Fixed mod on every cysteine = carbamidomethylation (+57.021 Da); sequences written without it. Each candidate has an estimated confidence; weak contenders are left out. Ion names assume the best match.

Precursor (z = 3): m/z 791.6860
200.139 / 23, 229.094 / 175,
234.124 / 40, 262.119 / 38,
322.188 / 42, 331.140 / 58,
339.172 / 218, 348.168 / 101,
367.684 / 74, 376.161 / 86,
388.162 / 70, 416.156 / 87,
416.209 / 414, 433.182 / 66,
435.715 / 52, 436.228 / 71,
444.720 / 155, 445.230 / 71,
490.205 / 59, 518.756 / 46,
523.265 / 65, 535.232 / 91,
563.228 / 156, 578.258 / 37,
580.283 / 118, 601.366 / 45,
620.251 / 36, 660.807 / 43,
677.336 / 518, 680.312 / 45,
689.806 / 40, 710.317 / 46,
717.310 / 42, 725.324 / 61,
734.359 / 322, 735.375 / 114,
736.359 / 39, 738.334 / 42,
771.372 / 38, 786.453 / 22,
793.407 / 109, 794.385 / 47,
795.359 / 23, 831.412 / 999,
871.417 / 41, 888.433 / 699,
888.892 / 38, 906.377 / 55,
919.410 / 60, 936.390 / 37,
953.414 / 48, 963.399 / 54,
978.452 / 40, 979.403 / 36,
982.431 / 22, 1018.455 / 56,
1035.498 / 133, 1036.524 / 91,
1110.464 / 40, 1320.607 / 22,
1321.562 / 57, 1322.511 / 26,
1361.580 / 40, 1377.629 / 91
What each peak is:
mz,ion
322.188,y2
436.228,y3
523.265,y4
580.283,y5
677.336,y6
339.172,y6^2
734.359,y7
367.684,y7^2
831.412,y8
416.209,y8^2
888.433,y9
444.720,y9^2
1035.498,y10
1320.607,y14
660.807,y14^2
1377.629,y15
229.094,b3
376.161,b4
433.182,b5
1110.464,b12
435.715,y9-18^2
680.312,y15-18^2
888.892,y19-17^2
416.156,b5-17
563.228,b6-17
620.251,b7-17
348.168,a4
234.124,int NF-28
262.119,int NF
Ranking:
* GGNFGFGDSR[Deamidated]GGGGNFGPGPGSNFR [90%]
Modified residues: citrullination on R10
Elemental formula: C102H141N33O34
Theoretical neutral mass: 2372.0319 Da
Precursor error: +1.8 ppm
Intensity explained: 73%
Residues the ladder does not order: G1-N3, F6-R10, G13-N15, F24-R25

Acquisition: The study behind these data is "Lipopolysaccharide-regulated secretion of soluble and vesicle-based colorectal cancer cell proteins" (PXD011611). The biological material was derived from Homo sapiens. Recorded for this sample: health: colorectal cancer. The proteins were cleaved with trypsin. MS/MS on Q Exactive, fragmentation by HCD.